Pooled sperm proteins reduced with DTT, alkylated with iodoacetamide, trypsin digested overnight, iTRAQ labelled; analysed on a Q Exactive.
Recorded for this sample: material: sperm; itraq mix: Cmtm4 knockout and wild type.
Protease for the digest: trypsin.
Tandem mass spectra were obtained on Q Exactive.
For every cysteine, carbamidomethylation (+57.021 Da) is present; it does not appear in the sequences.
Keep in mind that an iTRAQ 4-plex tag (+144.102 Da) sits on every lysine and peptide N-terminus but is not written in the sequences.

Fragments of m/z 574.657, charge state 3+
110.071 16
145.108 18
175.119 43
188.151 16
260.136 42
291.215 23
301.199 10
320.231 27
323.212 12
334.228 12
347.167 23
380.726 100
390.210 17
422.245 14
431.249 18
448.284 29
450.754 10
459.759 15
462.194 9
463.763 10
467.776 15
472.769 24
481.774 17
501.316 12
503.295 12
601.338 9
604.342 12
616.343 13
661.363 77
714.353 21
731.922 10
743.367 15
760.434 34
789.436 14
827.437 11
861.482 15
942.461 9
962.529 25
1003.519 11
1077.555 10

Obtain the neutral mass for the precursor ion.
The value is 1720.949 Da, the product of (m/z − 1.00728) and 3.

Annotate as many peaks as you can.
- 145.108: tag ion
- 175.119: y1
- 260.136: b1
- 323.212: b3²⁺
- 380.726: b4²⁺
- 390.210: y3
- 422.245: b5-H2O²⁺
- 431.249: b5²⁺
- 472.769: b6-H2O²⁺
- 481.774: b6²⁺
- 501.316: int IKD
- 503.295: y4
- 601.338: b9-H2O²⁺
- 604.342: y5
- 661.363: y6
- 731.922: y12²⁺
- 861.482: parent²⁺
- 1077.555: y10

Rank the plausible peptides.
DIKDTTVGTLSQR (very high, 99%)